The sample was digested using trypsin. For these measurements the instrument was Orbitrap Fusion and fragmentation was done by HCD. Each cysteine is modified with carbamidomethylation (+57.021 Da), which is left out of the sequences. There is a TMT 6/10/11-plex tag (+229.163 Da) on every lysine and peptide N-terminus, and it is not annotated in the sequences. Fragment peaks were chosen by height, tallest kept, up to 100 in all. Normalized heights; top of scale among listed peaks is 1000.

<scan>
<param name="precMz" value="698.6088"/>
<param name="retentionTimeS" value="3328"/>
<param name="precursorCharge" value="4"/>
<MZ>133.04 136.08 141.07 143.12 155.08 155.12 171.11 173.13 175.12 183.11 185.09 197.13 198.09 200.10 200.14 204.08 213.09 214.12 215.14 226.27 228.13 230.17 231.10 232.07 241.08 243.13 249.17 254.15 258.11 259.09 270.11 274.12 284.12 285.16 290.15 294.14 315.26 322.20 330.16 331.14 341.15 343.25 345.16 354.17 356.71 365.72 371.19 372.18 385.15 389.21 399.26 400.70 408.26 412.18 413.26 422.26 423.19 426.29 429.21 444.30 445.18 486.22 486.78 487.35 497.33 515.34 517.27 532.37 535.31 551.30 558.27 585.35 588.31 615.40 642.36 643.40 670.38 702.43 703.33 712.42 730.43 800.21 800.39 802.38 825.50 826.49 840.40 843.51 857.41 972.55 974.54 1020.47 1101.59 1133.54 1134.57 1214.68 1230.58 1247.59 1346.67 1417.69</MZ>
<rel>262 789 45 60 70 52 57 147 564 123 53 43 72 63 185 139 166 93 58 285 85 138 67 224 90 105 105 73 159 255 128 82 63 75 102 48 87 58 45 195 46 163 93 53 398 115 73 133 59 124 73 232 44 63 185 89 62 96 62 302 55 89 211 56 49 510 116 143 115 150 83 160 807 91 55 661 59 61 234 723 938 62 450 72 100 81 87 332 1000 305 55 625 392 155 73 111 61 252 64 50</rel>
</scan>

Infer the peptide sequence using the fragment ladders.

The 4+ precursor ion, m/z 698.6088, has neutral mass 2790.406 Da.

The y series is read from the C-terminus and starts from water plus a proton (19.018):
y1 175.12: +156.10 = R
y2 290.15: +115.03 = D
y3 389.21: +99.06 = V
y4 517.27: +128.06 = Q
y5 588.31: +71.04 = A
y6 703.33: +115.02 = D
y7 800.39: +97.06 = P
y8 857.41: +57.02 = G
y9 1020.47: +163.06 = Y
y10 1133.54: +113.07 = L/I
y11 1247.59: +114.05 = N
y12 1346.67: +99.08 = V
y13 1417.69: +71.02 = A
MH+ minus the last y ion: 1373.72 = residues not identified by this step

b-ion ladder, read starting at the N-terminus, from a single proton (1.007):
b1 343.25: +342.24 = L/I with the terminal +229.16
b2 444.30: +101.05 = T
b3 515.34: +71.04 = A
b4 643.40: +128.06 = Q
b5 730.43: +87.03 = S
b6 843.51: +113.08 = L/I
b7 972.55: +129.04 = E
b8 1101.59: +129.04 = E
b9 1214.68: +113.09 = L/I

Given the precursor mass, the b ion at 1214.68 and the y ion at 1417.69 break bonds that are 160.05 apart: C(+57.02)

Peptide match ITAQSIEELCAVNLYGPDAQVDR; calc. mass 2790.406 Da. The mass differences alone cannot distinguish L from I.

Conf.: 0.99
Annotation: 857.41: y8, 730.43: b5, 588.31: y5, 136.08: immonium Y, 712.42: b5-18, 643.40: b4, 1020.47: y9, 175.12: y1, 515.34: b3, 800.39: y7, 1101.59: b8, 843.51: b6, 972.55: b7, 444.30: b2, 133.04: immonium C(cam), 259.09: EE internal, 1247.59: y11, 703.33: y6, 400.70: y7^2+, 232.07: CA internal, 331.14: CAV internal, 200.14: NL-28 internal, 213.09: PD internal, 343.25: b1, 1133.54: y10, 204.08: CA-28 internal, 230.17: tag ion, 270.11: GPD internal, 389.21: y3, 517.27: y4, 1214.68: b9, 243.13: IE internal, 290.15: y2, 825.50: b6-18, 426.29: b2-18, 214.12: VN internal, 345.16: LCA internal, 615.40: a4, 241.08: EE-18 internal, 315.26: a1, 228.13: NL internal, 274.12: LC internal, 826.49: b6-17, 285.16: AVN internal, 155.08: GP internal, 231.10: EE-28 internal, 1346.67: y12, 200.10: AQ internal, 284.12: PDA internal, 412.18: PDAQ internal, 429.21: y8^2+, 1230.58: y11-17, 702.43: a5, 143.12: AV-28 internal, 215.14: IE-28 internal, 171.11: AV internal, 185.09: PD-28 internal, 1417.69: y13, 497.33: b3-18, 330.16: SIE internal